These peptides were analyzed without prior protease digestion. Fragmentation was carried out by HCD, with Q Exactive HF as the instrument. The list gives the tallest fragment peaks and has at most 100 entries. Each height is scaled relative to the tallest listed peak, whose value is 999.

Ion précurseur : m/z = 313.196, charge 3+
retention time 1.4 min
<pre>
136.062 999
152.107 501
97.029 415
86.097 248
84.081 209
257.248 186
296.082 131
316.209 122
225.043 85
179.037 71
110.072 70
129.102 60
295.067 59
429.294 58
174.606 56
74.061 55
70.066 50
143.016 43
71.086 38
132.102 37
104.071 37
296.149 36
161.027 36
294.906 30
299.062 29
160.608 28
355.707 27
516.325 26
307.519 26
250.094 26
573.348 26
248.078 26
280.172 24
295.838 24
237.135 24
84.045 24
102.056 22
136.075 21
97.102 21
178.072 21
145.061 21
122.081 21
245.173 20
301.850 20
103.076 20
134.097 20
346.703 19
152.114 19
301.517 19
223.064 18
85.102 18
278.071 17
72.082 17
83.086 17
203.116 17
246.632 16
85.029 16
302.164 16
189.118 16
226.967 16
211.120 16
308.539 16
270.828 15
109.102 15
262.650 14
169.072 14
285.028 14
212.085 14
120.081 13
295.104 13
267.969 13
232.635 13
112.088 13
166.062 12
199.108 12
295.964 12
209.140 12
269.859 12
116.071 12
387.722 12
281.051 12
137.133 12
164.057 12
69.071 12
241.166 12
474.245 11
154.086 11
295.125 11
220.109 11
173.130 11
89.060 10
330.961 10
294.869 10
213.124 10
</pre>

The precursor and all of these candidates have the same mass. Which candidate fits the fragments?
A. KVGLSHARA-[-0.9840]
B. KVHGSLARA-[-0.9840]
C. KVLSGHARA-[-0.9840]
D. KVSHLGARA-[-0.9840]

Pick B, KVHGSLARA-[-0.9840].

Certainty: very strong
Marked peaks:
immonium V 72.08
immonium K-17 84.08
immonium L/I 86.10
immonium H 110.07
immonium R-17 112.09
b3-17^2 174.61
b4-17^2 203.12
y2 245.17
b5-17^2 246.63
parent-17^3 307.52
y3 316.21
y7-18^2 346.70
y7^2 355.71
y4 429.29
y5 516.33
y6 573.35